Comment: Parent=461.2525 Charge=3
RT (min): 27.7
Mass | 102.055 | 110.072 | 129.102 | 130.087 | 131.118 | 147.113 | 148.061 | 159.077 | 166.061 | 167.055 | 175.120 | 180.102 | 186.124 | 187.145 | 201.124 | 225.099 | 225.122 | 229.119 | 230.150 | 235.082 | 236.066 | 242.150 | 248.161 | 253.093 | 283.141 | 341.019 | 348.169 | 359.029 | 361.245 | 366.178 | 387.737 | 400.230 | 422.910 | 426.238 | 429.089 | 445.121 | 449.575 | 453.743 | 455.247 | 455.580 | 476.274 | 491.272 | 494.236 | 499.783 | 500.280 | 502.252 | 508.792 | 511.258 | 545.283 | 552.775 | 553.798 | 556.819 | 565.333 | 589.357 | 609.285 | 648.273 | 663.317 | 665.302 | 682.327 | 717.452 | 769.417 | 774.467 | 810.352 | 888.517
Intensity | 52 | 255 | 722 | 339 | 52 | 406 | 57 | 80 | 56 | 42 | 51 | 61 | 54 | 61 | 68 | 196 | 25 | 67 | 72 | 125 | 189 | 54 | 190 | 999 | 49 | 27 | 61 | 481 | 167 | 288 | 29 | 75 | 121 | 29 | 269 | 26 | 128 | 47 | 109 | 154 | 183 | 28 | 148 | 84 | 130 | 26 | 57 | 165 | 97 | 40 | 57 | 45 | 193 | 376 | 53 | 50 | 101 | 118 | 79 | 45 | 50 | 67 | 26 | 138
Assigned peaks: 147.113 [y1]; 248.161 [y2]; 361.245 [y3]; 476.274 [y4]; 589.357 [y5]; 717.452 [y6]; 774.467 [y7]; 387.737 [y7^2]; 888.517 [y8]; 508.792 [y9^2]; 565.333 [y10^2]; 422.910 [y11^3]; 253.093 [b2]; 366.178 [b3]; 494.236 [b4]; 665.302 [b6]; 453.743 [b8^2]; 511.258 [b9^2]; 129.102 [y1-18]; 130.087 [y1-17]; 230.150 [y2-18]; 499.783 [y9-18^2]; 500.280 [y9-17^2]; 556.819 [y10-17^2]; 235.082 [b2-18]; 348.169 [b3-18]; 648.273 [b6-17]; 502.252 [b9-18^2]; 225.099 [a2]; 455.247 [precursor-18^3]; 455.580 [precursor-17^3]; 186.124 [int GK]; 201.124 [int LD-28]; 229.119 [int LD]; 242.150 [int IQ]; 110.072 [Imm-H]
Peptide: DHIQNGKLDLTK
Chance of being right: 99%
Modifications: none
Molecular formula: C59H100N18O20
Share of listed intensity explained: 73%
Precursor neutral mass: 1380.736 Da

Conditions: The analysed material came from Homo sapiens. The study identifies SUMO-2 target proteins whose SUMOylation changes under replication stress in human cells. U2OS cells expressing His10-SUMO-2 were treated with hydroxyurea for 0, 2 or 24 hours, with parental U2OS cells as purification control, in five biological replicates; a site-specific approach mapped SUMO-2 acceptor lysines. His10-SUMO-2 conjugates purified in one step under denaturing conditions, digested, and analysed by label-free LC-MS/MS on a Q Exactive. Protein digestion was performed with trypsin. Note that fragmentation was by HCD.